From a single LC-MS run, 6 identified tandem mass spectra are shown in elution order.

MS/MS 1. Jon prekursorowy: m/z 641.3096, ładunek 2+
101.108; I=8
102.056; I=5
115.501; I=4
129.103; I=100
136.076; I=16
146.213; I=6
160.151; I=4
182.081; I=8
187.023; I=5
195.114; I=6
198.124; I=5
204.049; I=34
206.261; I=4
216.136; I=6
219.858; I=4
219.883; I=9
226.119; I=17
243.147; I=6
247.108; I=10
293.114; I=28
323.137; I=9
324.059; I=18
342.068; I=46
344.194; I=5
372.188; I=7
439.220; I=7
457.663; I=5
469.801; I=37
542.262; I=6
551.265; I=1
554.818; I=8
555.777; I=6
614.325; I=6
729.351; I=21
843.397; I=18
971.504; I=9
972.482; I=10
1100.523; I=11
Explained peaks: 182.081: y1 +Y; 439.220: y3 +KE; 216.136: b2 +KS; 344.194: b3 +Q; 614.325: b6 +GNV; 729.351: b7 +D; 843.397: b8 +N; 971.504: b9 +K; 1100.523: b10 +E; 293.114: y2-H2O; 198.124: b2-H2O; 542.262: b10-NH3++; 101.108: a1; 372.188: internal NKE; 102.056: imm. E; 136.076: imm. Y
Best candidate: KSQGNVDNKEY [0.99]

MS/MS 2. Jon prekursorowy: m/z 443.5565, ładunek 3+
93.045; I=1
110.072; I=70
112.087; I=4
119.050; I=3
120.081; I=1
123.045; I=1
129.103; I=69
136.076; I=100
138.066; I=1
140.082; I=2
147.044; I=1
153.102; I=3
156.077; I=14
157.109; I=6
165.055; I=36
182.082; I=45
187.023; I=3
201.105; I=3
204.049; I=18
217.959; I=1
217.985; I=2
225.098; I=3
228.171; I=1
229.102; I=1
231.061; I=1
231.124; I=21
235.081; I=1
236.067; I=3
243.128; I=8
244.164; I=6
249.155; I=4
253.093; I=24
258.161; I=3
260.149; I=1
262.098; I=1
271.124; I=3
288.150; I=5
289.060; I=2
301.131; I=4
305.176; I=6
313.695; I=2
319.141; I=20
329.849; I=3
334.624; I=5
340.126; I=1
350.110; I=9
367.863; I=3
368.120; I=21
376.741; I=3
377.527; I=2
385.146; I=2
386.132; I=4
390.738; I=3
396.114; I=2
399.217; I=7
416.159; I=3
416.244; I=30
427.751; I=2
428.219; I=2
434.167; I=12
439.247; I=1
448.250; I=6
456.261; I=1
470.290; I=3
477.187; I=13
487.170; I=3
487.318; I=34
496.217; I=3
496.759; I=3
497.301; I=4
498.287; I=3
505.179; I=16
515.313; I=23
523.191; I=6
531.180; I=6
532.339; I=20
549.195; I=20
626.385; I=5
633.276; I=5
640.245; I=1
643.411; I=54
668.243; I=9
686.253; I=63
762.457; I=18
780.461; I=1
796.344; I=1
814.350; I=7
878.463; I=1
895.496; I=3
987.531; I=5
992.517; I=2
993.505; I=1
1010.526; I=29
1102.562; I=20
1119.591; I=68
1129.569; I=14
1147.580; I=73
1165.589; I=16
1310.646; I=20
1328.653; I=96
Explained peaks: 182.082: y1 +Y; 319.141: y2 +H; 434.167: y3 +D; 549.195: y4 +D; 686.253: y5 +H; 814.350: y6 +K; 288.150: b2 +RM; 416.244: b3 +K; 515.313: b4 +V; 258.161: b4++; 643.411: b5 +K; 780.461: b6 +H; 390.738: b6++; 895.496: b7 +D; 448.250: b7++; 1010.526: b8 +D; 1147.580: b9 +H; 301.131: y2-H2O; 416.159: y3-H2O; 531.180: y4-H2O; 668.243: y5-H2O; 334.624: y5-H2O++; 796.344: y6-H2O; 271.124: b2-NH3; 399.217: b3-NH3; 497.301: b4-H2O; 498.287: b4-NH3; 249.155: b4-H2O++; 626.385: b5-NH3; 313.695: b5-NH3++; 762.457: b6-H2O; 878.463: b7-NH3; 439.247: b7-H2O++; 992.517: b8-H2O; 496.759: b8-H2O++; 1129.569: b9-H2O; 487.318: a4; 1119.591: a9; 1328.653: p; 225.098: internal HD-CO; 228.171: internal KV; 231.061: internal DD; 253.093: internal HD; 368.120: internal HDD; 496.217: internal KHDD; 505.179: internal HDDH; 110.072: imm. H; 112.087: imm. R-NH3; 136.076: imm. Y
Best candidate: RMKVKHDDHY [0.99]

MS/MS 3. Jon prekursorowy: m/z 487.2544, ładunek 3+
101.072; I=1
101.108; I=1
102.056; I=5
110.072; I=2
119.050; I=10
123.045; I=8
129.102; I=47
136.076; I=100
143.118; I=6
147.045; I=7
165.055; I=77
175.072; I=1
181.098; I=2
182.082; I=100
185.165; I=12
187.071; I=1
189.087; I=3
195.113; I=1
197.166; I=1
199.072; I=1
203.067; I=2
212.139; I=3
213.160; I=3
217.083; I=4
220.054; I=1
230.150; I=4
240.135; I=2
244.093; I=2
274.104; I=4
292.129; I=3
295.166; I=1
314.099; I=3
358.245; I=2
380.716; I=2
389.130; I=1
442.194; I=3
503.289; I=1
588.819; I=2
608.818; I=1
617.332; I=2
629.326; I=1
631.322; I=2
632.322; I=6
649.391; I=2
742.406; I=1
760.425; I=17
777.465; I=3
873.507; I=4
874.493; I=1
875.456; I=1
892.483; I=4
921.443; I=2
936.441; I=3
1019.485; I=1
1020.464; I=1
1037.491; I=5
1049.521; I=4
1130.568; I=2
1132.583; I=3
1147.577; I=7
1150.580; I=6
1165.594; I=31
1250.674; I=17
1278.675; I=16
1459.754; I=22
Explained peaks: 182.082: y1 +Y; 295.166: y2 +L; 230.150: b2 +KT; 358.245: b3 +K; 777.465: b6 +KYQ; 892.483: b7 +D; 1165.594: b10 +SEG; 1278.675: b11 +L; 212.139: b2-H2O; 760.425: b6-NH3; 380.716: b6-NH3++; 874.493: b7-H2O; 875.456: b7-NH3; 1147.577: b10-H2O; 631.322: b11-NH3++; 101.108: a1; 1250.674: a11; 1459.754: p; 175.072: internal DS-CO; 187.071: internal EG; 189.087: internal SE-CO; 199.072: internal SE-H2O; 203.067: internal DS; 217.083: internal SE; 244.093: internal QD; 274.104: internal SEG; 292.129: internal YQ; 389.130: internal DSEG; 101.072: imm. Q; 102.056: imm. E; 136.076: imm. Y
Best candidate: KTKKYQDSEGLY [0.99]

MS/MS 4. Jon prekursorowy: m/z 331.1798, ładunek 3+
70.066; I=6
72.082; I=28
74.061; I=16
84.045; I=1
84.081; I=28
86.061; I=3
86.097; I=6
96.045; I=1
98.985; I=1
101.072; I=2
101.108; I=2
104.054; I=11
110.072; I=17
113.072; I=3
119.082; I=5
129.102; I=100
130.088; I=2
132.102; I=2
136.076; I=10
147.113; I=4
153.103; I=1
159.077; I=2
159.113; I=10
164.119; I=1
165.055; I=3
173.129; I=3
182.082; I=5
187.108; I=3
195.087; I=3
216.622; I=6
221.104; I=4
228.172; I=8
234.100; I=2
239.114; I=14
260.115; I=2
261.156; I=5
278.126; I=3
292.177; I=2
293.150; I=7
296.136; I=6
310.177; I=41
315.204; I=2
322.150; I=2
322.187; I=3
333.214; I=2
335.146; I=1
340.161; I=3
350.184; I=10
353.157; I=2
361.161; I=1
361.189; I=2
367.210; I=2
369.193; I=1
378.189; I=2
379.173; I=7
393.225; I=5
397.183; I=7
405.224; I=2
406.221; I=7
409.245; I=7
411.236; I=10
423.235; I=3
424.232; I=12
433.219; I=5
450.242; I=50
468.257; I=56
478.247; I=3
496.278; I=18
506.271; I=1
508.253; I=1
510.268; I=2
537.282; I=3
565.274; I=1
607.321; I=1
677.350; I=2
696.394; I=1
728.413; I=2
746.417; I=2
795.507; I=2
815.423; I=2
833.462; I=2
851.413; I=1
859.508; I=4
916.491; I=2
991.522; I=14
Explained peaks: 182.082: y1 +Y; 310.177: y2 +K; 409.245: y3 +V; 496.278: y4 +S; 696.394: y6 +TV; 159.077: b2 +GT; 296.136: b3 +H; 397.183: b4 +T; 293.150: y2-NH3; 916.491: y8-H2O; 278.126: b3-H2O; 379.173: b4-H2O; 478.247: b5-H2O; 565.274: b6-H2O; 991.522: p; 315.204: internal SVK; 322.150: internal THT-H2O; 340.161: internal THT; 72.082: imm. V; 74.061: imm. T; 84.081: imm. K-NH3; 101.108: imm. K; 110.072: imm. H; 136.076: imm. Y
Best candidate: GTHTVSVKY [0.99]

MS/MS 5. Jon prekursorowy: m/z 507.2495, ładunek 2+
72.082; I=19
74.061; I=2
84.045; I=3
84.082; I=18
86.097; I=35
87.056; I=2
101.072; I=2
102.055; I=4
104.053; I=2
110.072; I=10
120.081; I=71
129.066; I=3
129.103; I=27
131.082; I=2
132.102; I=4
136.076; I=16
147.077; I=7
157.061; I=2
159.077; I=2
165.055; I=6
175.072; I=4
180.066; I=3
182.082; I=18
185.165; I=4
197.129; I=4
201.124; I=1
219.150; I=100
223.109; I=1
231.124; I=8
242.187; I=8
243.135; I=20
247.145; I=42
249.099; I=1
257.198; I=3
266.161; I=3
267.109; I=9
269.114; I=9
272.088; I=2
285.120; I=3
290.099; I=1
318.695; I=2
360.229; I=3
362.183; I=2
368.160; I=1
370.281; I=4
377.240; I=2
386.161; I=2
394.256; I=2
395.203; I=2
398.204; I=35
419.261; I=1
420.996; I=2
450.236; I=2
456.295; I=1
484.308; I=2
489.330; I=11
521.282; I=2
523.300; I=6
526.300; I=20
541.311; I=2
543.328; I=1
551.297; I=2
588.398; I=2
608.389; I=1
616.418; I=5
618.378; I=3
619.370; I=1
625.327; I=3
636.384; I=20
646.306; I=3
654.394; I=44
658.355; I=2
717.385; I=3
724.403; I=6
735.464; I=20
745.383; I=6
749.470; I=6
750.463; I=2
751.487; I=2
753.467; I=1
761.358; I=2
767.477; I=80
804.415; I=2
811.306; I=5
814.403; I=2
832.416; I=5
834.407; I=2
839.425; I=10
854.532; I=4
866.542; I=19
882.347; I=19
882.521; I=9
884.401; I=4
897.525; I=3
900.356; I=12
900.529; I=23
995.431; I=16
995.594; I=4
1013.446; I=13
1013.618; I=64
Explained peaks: 182.082: y1 +Y; 269.114: y2 +S; 625.327: y5 +RTV; 724.403: y6 +V; 839.425: y7 +D; 175.072: b2 +SS; 290.099: b3 +D; 646.306: b6 +VRT; 745.383: b7 +V; 832.416: b8 +S; 157.061: b2-H2O; 272.088: b3-H2O; 814.403: b8-H2O; 147.077: a2; 717.385: a7; 72.082: imm. V; 74.061: imm. T; 136.076: imm. Y
Best candidate: SSDVRTVSY [0.90]
Apparently also in the isolation window: FVIKKHEL/2 at m/z 507.31, with 132.102: y1; 247.145: b2; 360.229: b3; 398.204: y3; 526.300: y4; 616.418: b5; 654.394: y5; 767.477: y6; 866.542: y7; 882.521: b7

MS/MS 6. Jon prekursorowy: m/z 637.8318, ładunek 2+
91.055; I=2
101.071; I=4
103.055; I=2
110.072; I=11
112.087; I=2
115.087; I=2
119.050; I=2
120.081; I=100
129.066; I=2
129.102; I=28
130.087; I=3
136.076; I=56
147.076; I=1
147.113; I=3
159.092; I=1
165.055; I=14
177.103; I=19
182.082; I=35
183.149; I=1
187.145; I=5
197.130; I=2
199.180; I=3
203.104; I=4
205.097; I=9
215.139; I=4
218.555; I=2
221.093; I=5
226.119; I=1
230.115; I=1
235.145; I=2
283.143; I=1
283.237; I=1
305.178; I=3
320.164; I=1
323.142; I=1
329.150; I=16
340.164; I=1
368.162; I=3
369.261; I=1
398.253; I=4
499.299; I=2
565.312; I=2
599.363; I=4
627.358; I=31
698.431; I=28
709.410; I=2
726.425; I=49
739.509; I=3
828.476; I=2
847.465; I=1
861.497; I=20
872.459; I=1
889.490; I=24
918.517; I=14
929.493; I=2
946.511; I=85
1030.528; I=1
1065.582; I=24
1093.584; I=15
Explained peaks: 182.082: y1 +Y; 329.150: y2 +F; 398.253: b3 +RQI; 499.299: b4 +T; 627.358: b5 +Q; 726.425: b6 +V; 889.490: b7 +Y; 946.511: b8 +G; 1093.584: b9 +F; 368.162: y3-H2O; 305.178: b5-H2O++; 872.459: b7-NH3; 929.493: b8-NH3; 599.363: a5; 698.431: a6; 861.497: a7; 918.517: a8; 1065.582: a9; 177.103: internal GF-CO; 187.145: internal IT-CO; 197.130: internal IT-H2O; 205.097: internal GF; 215.139: internal IT; 221.093: internal YG; 230.115: internal TQ; 320.164: internal VYG; 101.071: imm. Q; 112.087: imm. R-NH3; 120.081: imm. F; 136.076: imm. Y
Best candidate: RQITQVYGFY [0.99]

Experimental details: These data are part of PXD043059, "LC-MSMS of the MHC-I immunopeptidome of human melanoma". The sample is from Homo sapiens. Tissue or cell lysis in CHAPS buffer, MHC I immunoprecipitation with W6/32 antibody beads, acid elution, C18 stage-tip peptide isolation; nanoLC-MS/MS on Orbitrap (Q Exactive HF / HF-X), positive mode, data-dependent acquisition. Experimental condition: extract: MHC class I immunoprecipitated peptides. These are peptides measured without any protease digest.